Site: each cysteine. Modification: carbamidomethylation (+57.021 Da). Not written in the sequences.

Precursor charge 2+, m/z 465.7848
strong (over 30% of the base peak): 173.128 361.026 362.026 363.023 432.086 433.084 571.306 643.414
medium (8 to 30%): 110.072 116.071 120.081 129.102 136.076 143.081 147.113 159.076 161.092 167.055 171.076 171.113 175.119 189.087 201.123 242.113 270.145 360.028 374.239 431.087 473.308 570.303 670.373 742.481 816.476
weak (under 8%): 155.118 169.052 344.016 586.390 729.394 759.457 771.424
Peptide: STVGLVNLK
Reliability: 0.99
Could also be: none close
Backbone bonds with an ion: 6 of 8 | Neutral mass: 929.555 Da
Fragment annotation: 129.102 y1-H2O+ | 147.113 y1+ | 161.092 a2+ | 171.076 b2-H2O+ | 189.087 b2+ | 270.145 b3-H2O+ | 374.239 y3+ | 473.308 y4+ | 586.390 y5+ | 643.414 y6+ | 742.481 y7+

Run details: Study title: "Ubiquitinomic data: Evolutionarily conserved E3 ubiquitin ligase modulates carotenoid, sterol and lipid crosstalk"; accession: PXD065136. The biological material was derived from Phaffia rhodozyma. Experimental condition: strain: CBS 6938; genotype: wild type; material: cells; time: 12 h culture; extract: K-ε-GG ubiquitin remnant peptide enrichment. Enzymatic digestion was performed using trypsin. Spectra were recorded on Q Exactive HF-X using HCD fragmentation.